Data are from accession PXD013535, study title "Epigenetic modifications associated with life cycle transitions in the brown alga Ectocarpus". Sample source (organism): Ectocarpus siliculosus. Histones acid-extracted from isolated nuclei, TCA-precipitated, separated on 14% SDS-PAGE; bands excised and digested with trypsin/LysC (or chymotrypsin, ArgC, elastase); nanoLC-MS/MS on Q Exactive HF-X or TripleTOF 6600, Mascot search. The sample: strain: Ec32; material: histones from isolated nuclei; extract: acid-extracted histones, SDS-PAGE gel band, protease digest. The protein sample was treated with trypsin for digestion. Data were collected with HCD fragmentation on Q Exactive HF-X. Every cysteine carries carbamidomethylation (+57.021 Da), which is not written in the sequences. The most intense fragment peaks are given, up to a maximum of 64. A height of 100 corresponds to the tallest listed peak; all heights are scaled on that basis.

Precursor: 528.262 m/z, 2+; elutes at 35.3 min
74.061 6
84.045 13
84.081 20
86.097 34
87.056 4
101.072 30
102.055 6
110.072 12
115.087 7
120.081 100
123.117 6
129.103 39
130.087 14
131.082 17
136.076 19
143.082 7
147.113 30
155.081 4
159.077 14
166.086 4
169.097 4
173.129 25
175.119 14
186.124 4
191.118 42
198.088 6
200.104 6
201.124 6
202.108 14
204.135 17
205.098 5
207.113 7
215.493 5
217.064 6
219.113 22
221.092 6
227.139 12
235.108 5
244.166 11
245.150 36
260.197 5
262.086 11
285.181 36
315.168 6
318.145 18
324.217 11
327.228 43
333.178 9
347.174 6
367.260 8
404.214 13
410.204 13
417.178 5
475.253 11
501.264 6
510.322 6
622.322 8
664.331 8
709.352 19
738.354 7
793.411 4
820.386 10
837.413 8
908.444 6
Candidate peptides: {"FAQSFAAEGK": "99%"}
Mods: none
Chemical formula: C48H70N12O15
Share of listed intensity explained: 49%
Bond coverage: 9 of 9
From protein: DUF1995 domain-containing protein (Esi_0000_0349, D8LBB0)
Protein positions: 81-90
Residues the ladder does not order: none
Matched peaks:
74.061 6 n/a
84.045 13 immonium E-H2O
84.081 20 immonium K-NH3
86.097 34 n/a
87.056 4 n/a
101.072 30 immonium Q
102.055 6 immonium E
110.072 12 n/a
115.087 7 n/a
120.081 100 immonium F
123.117 6 n/a
129.103 39 y1-H2O
130.087 14 y1-NH3
131.082 17 n/a
136.076 19 n/a
143.082 7 n/a
147.113 30 y1
155.081 4 n/a
159.077 14 n/a
166.086 4 n/a
169.097 4 n/a
173.129 25 n/a
175.119 14 n/a
186.124 4 y2-H2O
191.118 42 a2
198.088 6 n/a
200.104 6 n/a
201.124 6 n/a
202.108 14 n/a
204.135 17 y2
205.098 5 n/a
207.113 7 n/a
215.493 5 n/a
217.064 6 n/a
219.113 22 b2
221.092 6 n/a
227.139 12 n/a
235.108 5 n/a
244.166 11 n/a
245.150 36 n/a
260.197 5 n/a
262.086 11 n/a
285.181 36 n/a
315.168 6 y3-H2O
318.145 18 n/a
324.217 11 n/a
327.228 43 n/a
333.178 9 y3
347.174 6 b3
367.260 8 n/a
404.214 13 y4
410.204 13 y8-H2O²⁺
417.178 5 b4-NH3
475.253 11 y5
501.264 6 n/a
510.322 6 n/a
622.322 8 y6
664.331 8 n/a
709.352 19 y7
738.354 7 n/a
793.411 4 n/a
820.386 10 y8-NH3
837.413 8 y8
908.444 6 y9